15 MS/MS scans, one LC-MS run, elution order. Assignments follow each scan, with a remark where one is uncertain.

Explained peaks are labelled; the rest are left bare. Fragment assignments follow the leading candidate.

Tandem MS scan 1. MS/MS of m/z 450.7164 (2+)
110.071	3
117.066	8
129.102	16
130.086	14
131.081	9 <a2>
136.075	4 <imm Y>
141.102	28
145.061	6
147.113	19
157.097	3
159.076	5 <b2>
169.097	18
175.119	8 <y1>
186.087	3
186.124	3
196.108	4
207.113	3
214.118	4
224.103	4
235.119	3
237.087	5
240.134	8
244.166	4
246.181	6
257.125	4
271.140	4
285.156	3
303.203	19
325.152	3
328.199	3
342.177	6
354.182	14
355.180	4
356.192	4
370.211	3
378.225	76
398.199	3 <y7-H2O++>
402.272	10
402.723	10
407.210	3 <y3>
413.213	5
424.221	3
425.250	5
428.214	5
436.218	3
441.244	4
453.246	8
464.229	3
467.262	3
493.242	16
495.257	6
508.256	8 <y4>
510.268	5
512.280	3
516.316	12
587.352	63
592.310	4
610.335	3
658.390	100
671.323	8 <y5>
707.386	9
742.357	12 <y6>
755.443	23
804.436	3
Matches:
1. SAAYTMTR (90%)
Likely also present: GSPAANVGVK (2+), giving b2 145.061, y1 147.113, y2 246.181, y3 303.203, y4 402.272, y5 516.316, y6 587.352, y7 658.390, y8 755.443

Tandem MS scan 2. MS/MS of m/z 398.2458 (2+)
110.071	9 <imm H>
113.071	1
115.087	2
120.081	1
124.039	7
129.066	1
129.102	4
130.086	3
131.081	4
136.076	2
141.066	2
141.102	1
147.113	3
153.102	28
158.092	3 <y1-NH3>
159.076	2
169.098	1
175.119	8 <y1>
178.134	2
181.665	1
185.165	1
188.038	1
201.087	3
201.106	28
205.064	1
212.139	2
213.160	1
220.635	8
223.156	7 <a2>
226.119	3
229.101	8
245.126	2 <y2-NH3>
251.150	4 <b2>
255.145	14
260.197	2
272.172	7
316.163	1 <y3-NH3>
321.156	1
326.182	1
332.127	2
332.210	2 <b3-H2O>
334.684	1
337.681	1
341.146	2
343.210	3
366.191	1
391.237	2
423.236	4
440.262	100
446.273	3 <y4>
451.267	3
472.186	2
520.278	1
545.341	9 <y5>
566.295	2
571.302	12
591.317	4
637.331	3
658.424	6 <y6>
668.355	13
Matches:
1. HLVLASR (90%)
Likely also present: GAPMPAPR (2+), giving b2 129.066, b3 226.119, y2 272.172, y3 343.210, y4 440.262, y5 571.302, y6 668.355

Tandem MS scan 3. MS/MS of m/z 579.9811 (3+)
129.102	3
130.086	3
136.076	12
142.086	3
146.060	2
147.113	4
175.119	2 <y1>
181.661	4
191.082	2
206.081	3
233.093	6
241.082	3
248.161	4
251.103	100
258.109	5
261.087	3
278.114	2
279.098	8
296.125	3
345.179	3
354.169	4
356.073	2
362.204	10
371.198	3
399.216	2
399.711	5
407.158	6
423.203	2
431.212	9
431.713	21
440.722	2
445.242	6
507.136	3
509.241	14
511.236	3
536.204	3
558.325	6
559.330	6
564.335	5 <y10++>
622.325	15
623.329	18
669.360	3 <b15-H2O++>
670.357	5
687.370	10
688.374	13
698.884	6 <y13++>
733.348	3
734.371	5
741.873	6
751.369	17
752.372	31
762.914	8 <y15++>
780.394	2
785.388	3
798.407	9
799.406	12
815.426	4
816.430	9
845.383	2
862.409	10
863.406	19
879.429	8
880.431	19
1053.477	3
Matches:
1. GGVGAGPDVRPVHGVHAR (60%)
2. something else (40%)
Likely also present: DYQELM(ox)NTK (2+), giving y1 147.113, y2 248.161, b2 279.098, y3 362.204, b3 407.158, y4 509.241, y5 622.325, y6 751.369, y7 879.429

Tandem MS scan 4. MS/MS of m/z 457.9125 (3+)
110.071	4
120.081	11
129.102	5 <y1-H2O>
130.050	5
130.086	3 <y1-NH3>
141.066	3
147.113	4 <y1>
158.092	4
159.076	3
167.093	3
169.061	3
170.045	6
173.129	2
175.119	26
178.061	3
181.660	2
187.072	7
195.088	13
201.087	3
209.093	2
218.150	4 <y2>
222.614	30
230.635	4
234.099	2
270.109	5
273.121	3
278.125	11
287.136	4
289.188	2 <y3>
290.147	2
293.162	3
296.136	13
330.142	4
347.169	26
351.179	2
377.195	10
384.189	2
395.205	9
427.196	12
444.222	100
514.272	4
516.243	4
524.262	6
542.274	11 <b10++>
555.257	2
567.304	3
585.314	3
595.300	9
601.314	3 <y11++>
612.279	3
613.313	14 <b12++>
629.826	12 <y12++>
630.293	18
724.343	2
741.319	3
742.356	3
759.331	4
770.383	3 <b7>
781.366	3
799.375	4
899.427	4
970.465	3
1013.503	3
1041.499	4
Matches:
1. LGQDREALEAAAK (90%)
Likely also present: GHTVFAEGEPGDR (3+), giving y1 175.119, b2 195.088, y2 290.147, b3 296.136, y3 347.169, b4 395.205, y4 444.222, b7 742.356, y7 759.331, b8 799.375

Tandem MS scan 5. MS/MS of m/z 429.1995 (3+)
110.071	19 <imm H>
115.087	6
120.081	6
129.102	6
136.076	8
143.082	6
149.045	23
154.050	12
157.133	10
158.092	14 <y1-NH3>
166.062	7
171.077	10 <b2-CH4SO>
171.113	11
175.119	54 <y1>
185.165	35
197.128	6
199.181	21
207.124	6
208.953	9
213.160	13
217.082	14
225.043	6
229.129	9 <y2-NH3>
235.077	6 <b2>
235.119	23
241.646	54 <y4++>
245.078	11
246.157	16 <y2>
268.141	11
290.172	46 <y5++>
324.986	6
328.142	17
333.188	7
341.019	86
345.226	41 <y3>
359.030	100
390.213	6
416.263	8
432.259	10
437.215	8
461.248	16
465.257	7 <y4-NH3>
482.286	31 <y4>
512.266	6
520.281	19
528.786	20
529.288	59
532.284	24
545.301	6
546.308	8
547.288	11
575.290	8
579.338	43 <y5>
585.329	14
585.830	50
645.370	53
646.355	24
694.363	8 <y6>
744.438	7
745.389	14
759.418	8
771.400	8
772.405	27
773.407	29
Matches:
1. SM(ox)DELDPHVAR (99%)

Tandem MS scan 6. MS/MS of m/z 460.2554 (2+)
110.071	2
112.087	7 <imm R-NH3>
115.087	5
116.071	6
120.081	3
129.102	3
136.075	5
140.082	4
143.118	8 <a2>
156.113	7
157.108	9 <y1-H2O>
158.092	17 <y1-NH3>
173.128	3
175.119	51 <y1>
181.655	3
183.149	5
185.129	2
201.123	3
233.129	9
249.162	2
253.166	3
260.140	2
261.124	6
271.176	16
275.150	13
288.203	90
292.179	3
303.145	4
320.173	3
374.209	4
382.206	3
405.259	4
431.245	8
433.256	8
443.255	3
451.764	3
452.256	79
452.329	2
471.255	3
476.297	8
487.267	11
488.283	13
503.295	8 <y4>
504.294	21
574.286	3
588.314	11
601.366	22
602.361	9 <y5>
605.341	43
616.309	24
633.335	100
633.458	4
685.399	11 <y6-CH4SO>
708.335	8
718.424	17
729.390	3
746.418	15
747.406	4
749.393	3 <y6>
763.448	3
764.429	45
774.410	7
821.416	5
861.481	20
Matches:
1. AVM(ox)VSLQR (85%)
2. something else (15%)
Likely also present: RYLAELR (2+), giving y2 288.203, b2 320.173, b3 433.256, y4 488.283, b4 504.294, y5 601.366, b5 633.335, b6 746.418, y6 764.429

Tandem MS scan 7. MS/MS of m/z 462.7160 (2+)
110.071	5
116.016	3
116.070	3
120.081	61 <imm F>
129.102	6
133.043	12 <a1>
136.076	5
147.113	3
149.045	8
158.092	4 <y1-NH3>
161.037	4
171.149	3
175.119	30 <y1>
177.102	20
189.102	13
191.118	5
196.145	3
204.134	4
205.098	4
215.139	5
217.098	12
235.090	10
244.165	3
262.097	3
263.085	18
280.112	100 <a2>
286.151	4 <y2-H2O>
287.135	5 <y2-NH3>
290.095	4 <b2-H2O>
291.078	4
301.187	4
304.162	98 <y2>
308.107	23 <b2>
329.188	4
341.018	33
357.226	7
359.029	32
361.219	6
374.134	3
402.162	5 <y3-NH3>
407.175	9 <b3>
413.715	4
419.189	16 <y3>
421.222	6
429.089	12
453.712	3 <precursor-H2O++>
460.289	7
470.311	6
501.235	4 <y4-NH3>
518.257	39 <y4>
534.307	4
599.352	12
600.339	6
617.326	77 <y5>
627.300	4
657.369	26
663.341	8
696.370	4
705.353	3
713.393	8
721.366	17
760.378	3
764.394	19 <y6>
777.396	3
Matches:
1. C(cam)FVVDER (99%)

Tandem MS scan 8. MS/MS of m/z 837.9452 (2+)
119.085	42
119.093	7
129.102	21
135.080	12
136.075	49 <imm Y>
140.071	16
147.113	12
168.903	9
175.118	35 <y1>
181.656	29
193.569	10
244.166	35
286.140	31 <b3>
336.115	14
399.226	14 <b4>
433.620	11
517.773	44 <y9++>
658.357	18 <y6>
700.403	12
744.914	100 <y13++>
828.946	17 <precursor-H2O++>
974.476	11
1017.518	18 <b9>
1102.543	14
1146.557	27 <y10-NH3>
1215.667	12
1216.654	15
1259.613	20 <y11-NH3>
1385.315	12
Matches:
1. ADVLIEGYRPGVTER (90%)

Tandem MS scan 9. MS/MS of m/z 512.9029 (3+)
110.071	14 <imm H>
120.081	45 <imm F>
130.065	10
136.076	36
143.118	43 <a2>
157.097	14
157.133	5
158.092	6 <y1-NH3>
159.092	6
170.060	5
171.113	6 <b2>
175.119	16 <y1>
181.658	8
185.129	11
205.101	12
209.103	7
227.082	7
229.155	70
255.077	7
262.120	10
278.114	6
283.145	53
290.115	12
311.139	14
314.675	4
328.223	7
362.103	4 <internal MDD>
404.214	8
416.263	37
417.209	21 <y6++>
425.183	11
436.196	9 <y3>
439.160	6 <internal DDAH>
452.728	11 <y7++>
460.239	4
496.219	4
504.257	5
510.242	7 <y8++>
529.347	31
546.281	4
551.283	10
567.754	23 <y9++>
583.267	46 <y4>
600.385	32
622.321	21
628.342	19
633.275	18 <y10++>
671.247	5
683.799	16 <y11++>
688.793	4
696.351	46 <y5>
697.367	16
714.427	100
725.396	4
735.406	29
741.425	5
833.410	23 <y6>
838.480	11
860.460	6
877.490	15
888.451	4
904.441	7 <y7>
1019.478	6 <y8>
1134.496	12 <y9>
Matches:
1. GLTMDDAHIFC(cam)TR (99%)
Likely also present: FYNALGAIR (2+), giving b2 311.139, y4 416.263, b3 425.183, b4 496.219, y5 529.347, y6 600.385, y7 714.427, y8 877.490

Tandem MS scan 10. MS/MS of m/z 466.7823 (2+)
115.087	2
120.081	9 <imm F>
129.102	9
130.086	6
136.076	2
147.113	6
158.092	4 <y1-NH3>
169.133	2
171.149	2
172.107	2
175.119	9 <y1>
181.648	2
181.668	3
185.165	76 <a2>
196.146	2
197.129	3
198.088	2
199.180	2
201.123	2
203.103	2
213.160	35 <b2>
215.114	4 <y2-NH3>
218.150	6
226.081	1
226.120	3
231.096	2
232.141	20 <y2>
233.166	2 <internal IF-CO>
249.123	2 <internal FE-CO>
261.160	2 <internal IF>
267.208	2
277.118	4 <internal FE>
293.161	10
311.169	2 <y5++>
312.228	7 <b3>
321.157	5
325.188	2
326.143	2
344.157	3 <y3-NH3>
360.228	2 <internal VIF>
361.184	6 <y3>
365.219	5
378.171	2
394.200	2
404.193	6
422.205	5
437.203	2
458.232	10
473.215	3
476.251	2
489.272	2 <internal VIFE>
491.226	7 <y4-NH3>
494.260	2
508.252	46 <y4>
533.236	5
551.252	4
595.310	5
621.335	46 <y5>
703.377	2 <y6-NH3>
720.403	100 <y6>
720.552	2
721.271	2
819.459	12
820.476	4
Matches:
1. LVVIFEGR (99%)

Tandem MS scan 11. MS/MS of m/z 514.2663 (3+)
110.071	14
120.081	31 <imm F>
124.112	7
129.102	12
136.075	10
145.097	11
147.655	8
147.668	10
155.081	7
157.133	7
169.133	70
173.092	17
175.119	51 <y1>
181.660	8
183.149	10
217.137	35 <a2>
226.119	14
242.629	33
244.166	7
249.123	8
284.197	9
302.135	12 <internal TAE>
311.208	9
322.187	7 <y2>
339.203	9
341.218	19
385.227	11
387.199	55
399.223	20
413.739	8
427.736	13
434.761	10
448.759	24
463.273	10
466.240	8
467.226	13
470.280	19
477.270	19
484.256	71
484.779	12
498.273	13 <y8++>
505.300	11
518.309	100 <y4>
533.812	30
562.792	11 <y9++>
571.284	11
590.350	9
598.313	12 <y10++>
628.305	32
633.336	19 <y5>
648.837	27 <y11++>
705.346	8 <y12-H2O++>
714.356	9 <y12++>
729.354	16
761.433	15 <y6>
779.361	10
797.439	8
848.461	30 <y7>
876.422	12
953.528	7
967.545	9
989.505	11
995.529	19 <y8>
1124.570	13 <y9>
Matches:
1. LMTAEFSKDPVFR (99%)
Likely also present: IGPALIHQHVLFTGSPPDR (4+), giving b4 339.203, y3 387.199, y5 571.284, y6 628.305, y7 729.354, y8 876.422, b9 967.545, y9 989.505

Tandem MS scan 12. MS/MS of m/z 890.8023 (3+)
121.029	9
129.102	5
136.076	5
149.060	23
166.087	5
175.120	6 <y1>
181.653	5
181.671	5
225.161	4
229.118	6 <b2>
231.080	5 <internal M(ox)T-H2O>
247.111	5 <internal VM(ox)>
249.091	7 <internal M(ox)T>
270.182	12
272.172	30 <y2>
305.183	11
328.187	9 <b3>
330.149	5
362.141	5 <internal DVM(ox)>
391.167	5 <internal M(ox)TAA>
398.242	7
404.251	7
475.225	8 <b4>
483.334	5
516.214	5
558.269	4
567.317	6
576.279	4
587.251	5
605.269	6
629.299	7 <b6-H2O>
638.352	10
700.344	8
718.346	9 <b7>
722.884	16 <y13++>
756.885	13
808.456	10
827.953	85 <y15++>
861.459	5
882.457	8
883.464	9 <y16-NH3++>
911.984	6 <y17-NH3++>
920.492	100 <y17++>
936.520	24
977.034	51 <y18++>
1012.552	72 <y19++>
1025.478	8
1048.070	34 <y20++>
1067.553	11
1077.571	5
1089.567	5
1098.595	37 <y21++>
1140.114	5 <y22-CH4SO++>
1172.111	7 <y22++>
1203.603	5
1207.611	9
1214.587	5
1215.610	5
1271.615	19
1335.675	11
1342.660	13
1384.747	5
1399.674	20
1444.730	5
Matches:
1. LDVM(ox)TAALGQPLPSTVATFSRPEPR (90%)
Likely also present: IGVLGAGM(ox)MGAGIAYVSAK (2+), giving b3 270.182, y3 305.183, y4 404.251, y5 567.317, y6 638.352, y8 808.456, y10 936.520, y11 1067.553, y12 1214.587, y13 1271.615, y14 1342.660, y15 1399.674

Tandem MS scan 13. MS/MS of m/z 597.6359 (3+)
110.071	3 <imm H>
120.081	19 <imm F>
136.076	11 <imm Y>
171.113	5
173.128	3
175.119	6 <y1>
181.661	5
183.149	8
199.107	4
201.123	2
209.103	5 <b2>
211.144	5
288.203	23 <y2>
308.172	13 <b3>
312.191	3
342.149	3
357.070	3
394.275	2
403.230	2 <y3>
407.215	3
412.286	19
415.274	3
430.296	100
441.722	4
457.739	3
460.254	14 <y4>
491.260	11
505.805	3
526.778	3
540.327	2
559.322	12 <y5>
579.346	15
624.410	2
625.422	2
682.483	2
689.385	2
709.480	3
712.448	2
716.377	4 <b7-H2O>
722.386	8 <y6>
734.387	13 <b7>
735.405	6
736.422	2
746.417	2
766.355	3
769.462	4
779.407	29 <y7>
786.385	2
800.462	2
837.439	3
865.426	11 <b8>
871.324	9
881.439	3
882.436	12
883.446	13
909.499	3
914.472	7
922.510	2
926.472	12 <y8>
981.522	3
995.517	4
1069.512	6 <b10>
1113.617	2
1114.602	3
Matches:
1. AHVPLSEMFGYVGDLR (99%)

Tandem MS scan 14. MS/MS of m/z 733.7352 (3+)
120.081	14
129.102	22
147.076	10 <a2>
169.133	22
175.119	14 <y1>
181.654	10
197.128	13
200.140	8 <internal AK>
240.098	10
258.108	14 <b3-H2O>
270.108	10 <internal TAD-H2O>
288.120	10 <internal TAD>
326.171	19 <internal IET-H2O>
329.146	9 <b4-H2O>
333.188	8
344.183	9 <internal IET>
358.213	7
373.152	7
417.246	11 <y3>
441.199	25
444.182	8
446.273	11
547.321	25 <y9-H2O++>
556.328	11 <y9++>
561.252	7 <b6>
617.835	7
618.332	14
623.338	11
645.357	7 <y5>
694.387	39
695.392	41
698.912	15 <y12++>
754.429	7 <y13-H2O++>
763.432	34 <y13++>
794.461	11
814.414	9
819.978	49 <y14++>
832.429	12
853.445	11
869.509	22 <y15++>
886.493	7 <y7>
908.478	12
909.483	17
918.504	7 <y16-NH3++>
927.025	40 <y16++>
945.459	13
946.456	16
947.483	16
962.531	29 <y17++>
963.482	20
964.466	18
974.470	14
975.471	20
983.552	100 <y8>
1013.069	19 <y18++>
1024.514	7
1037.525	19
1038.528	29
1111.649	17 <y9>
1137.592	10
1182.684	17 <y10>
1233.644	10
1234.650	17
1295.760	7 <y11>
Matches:
1. SSTADVIETLAKPLQLDLER (99%)

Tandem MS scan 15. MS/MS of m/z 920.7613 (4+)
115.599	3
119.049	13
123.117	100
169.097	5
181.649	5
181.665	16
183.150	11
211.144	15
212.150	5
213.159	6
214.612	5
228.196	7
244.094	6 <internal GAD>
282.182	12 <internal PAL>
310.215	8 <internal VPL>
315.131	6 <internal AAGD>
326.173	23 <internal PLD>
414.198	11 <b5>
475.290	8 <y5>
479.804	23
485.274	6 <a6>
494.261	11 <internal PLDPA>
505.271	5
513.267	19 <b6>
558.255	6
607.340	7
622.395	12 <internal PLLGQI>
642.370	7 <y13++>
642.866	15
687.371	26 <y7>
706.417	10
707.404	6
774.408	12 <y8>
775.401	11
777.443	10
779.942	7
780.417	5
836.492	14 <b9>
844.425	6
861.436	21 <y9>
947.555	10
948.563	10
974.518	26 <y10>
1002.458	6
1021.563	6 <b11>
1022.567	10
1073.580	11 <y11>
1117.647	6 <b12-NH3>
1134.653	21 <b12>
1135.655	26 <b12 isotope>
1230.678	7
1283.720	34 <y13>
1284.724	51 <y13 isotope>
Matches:
1. AVGADVPLLGQIPLDPALVAAGDSGVPLVLSSPDSAIGK (90%)

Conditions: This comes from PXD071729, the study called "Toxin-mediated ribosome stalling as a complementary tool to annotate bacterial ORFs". The specimen is from Mycobacterium tuberculosis H37Rv. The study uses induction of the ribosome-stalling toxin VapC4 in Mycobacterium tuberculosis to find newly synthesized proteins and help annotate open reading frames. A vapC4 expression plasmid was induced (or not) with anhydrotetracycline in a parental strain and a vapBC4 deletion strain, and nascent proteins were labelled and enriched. Digestion was done with trypsin. The experiment used Orbitrap Eclipse as its mass spectrometer.